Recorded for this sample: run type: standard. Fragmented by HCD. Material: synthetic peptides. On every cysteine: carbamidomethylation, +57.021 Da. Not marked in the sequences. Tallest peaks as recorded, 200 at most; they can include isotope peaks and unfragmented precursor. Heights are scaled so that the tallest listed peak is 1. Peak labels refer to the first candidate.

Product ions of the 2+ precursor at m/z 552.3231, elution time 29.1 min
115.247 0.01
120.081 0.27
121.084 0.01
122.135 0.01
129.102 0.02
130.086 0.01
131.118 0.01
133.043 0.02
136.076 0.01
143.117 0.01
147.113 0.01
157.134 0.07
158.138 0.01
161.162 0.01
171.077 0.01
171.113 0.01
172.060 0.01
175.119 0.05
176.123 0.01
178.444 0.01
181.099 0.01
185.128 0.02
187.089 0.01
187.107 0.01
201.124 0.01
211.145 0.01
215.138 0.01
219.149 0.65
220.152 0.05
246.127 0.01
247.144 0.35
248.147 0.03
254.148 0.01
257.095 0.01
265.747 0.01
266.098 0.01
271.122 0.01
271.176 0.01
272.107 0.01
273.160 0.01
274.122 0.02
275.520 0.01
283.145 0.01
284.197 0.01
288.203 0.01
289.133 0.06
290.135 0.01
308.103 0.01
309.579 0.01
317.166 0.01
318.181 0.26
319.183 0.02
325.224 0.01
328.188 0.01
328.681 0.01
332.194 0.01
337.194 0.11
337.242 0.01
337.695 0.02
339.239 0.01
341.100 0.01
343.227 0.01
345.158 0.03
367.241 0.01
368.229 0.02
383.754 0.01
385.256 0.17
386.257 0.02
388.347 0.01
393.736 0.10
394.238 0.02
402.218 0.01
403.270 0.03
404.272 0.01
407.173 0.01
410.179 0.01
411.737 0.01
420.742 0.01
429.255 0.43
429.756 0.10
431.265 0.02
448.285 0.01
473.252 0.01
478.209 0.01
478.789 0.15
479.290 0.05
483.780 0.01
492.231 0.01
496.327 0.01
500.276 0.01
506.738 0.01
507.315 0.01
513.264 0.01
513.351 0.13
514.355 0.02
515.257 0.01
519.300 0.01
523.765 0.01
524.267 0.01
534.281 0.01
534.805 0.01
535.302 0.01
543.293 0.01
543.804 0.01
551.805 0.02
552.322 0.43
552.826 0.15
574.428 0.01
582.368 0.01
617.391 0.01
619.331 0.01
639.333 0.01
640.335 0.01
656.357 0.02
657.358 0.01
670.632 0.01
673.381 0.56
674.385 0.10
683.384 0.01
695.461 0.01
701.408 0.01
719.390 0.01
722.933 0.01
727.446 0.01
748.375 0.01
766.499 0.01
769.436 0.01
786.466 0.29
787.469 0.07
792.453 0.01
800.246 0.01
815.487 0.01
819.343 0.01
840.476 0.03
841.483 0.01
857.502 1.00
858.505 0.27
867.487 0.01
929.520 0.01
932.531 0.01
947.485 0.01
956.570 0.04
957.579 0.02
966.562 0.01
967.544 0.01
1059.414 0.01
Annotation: 120.081: immonium F | 121.084: immonium F M+1 | 133.043: immonium C(cam) | 143.117: internal VA-CO | 157.134: internal AI-CO | 158.138: internal AI-CO M+1 | 171.113: internal VA | 175.119: y1 | 176.123: y1 M+1 | 185.128: internal AI | 211.145: internal PL | 219.149: a2 | 220.152: a2 M+1 | 246.127: internal IC-CO | 247.144: b2 | 248.147: b2 M+1 | 271.176: y2-NH3 | 274.122: internal IC | 284.197: internal VAI | 288.203: y2 | 289.133: internal CK | 290.135: internal CK M+1 | 318.181: b3 | 319.183: b3 M+1 | 328.681: y5-NH3++ | 337.194: y5++ | 337.695: y5++ M+1 | 339.239: internal KPL | 345.158: internal AIC | 368.229: y3-NH3 | 385.256: y3 | 386.257: y3 M+1 | 393.736: y6++ | 394.238: y6++ M+1 | 402.218: internal ICK | 403.270: a4 | 404.272: a4 M+1 | 420.742: y7-NH3++ | 429.255: y7++ | 429.756: y7++ M+1 | 431.265: b4 | 473.252: internal AICK | 478.789: y8++ | 479.290: y8++ M+1 | 496.327: y4-NH3 | 513.351: y4 | 514.355: y4 M+1 | 552.322: prec++ | 552.826: prec++ M+1 | 656.357: y5-NH3 | 657.358: y5-NH3 M+1 | 673.381: y5 | 674.385: y5 M+1 | 719.390: b6 | 769.436: y6-NH3 | 786.466: y6 | 787.469: y6 M+1 | 840.476: y7-NH3 | 841.483: y7-NH3 M+1 | 857.502: y7 | 858.505: y7 M+1 | 929.520: b8 | 956.570: y8 | 957.579: y8 M+1
Best candidate: FVAICKPLR
How sure: secure, 99%
Alternatives: none close
PTMs: only the fixed ones; Error: -0.4 ppm; Share of listed intensity explained: 95%; Precursor neutral mass: 1102.632 Da